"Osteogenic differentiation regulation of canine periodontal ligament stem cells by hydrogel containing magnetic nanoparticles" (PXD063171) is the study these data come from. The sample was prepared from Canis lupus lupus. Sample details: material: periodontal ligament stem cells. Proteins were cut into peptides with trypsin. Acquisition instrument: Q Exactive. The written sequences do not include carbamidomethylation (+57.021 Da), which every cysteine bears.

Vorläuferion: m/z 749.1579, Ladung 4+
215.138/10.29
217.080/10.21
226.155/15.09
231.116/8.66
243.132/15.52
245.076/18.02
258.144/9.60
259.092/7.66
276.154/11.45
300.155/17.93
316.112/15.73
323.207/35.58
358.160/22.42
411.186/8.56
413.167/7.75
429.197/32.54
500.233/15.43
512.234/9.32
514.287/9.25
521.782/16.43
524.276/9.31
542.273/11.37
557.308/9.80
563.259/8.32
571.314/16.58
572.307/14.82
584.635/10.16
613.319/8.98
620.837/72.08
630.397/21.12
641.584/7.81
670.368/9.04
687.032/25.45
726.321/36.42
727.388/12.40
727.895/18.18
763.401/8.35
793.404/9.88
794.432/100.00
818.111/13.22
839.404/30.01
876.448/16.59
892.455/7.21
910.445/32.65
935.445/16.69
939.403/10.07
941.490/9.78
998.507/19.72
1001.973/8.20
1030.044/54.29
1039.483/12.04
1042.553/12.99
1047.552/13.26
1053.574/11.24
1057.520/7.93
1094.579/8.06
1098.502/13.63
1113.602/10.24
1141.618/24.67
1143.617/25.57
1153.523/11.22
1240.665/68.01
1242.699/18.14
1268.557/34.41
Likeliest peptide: LADELAPPKPPLPEGEVPPPRPPPPEEK
Match probability: 0.90
Modifications: none
Cleavages seen: 11 of 27
Protein match: Vinculin (VCL, A0A8C0REK5)
Location: 854-881
Taxon: Canis lupus
Residues the ladder does not order: L1-D3, P7-K9, P10-L12, P13-E16, P19-R21, P22-E26, E27-K28
Interpreted peaks:
215.138/10.29 "internal EL-CO"
217.080/10.21 "internal DE-CO"
226.155/15.09 "internal PK"
231.116/8.66 "?"
243.132/15.52 "internal EL"
245.076/18.02 "internal DE"
258.144/9.60 "y2-H2O"
259.092/7.66 "internal EE"
276.154/11.45 "y2"
300.155/17.93 "b3"
316.112/15.73 "internal ADE"
323.207/35.58 "internal PPK"
358.160/22.42 "internal DEL"
411.186/8.56 "b4-H2O"
413.167/7.75 "internal PEGE"
429.197/32.54 "b4"
500.233/15.43 "?"
512.234/9.32 "internal PEGEV"
514.287/9.25 "?"
521.782/16.43 "?"
524.276/9.31 "?"
542.273/11.37 "?"
557.308/9.80 "?"
563.259/8.32 "?"
571.314/16.58 "?"
572.307/14.82 "y10(2+)"
584.635/10.16 "y16(3+)"
613.319/8.98 "b6"
620.837/72.08 "y11(2+)"
630.397/21.12 "internal PPKPPL"
641.584/7.81 "?"
670.368/9.04 "y12(2+)"
687.032/25.45 "y19(3+)"
726.321/36.42 "?"
727.388/12.40 "?"
727.895/18.18 "?"
763.401/8.35 "?"
793.404/9.88 "y7"
794.432/100.00 "y22(3+)"
818.111/13.22 "y23(3+)"
839.404/30.01 "?"
876.448/16.59 "y16(2+)"
892.455/7.21 "?"
910.445/32.65 "?"
935.445/16.69 "?"
939.403/10.07 "?"
941.490/9.78 "?"
998.507/19.72 "?"
1001.973/8.20 "?"
1030.044/54.29 "y19(2+)"
1039.483/12.04 "?"
1042.553/12.99 "?"
1047.552/13.26 "?"
1053.574/11.24 "?"
1057.520/7.93 "?"
1094.579/8.06 "?"
1098.502/13.63 "?"
1113.602/10.24 "?"
1141.618/24.67 "?"
1143.617/25.57 "y10"
1153.523/11.22 "?"
1240.665/68.01 "y11"
1242.699/18.14 "b12"
1268.557/34.41 "?"